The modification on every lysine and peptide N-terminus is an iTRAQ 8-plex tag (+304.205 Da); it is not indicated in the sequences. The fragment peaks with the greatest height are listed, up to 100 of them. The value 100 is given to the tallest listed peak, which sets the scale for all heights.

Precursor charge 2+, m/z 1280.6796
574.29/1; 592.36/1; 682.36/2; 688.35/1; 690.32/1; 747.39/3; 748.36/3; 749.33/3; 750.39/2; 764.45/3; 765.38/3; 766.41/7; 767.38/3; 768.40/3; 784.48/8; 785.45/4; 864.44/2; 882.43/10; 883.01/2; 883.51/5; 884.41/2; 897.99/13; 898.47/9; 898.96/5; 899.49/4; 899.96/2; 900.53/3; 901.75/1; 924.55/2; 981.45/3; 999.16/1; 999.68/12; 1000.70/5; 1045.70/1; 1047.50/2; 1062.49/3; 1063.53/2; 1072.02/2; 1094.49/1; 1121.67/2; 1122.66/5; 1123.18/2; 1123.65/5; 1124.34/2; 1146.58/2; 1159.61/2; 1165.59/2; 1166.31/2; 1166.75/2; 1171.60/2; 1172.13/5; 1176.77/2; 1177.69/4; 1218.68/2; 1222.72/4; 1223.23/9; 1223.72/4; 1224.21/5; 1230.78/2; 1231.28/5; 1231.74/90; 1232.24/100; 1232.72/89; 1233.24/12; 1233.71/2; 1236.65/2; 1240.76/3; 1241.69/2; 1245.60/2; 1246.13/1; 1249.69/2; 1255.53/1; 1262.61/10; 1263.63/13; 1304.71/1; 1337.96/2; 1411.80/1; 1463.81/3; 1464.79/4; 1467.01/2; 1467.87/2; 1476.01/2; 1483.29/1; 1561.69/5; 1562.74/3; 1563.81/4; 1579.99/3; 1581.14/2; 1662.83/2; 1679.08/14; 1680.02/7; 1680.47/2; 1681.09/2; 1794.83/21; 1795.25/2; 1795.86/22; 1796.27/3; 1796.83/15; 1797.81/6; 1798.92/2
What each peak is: 882.43 is y7, 981.45 is y8, 1223.72 is y10, 1464.79 is y12, 1561.69 is y13, 999.68 is b3, 1579.99 is b8, 1679.08 is b9, 784.48 is y7-H3PO4, 1463.81 is y13-H3PO4, 1231.74 is precursor-H3PO4++, 1000.70 is b3 isotope, 1581.14 is b8 isotope, 1680.02 is b9 isotope
Top hit: YKVPQLEIVPNS[Phospho]AEER [90%]
Mods: phosphorylation on S12 | Precursor mass error: -4.4 ppm | Backbone bonds with an ion: 5 of 15 | Protein: Alpha-S1-casein (CSN1S1, P02662) | Location: 119-134

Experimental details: The biological source of the sample is Homo sapiens. Recorded for this sample: material: brain frontal lobe extract; clinical group: non-dementia postmortem; extract: streptavidin affinity capture eluate with biotinylated somatostatin peptide baits; mixed baits: SST28, SST14, SST14Δ7–10 control. Digestion of the proteins employed trypsin. Acquired on Orbitrap Fusion ETD with CID. MS2 resolution: low (0.5 m/z tolerance).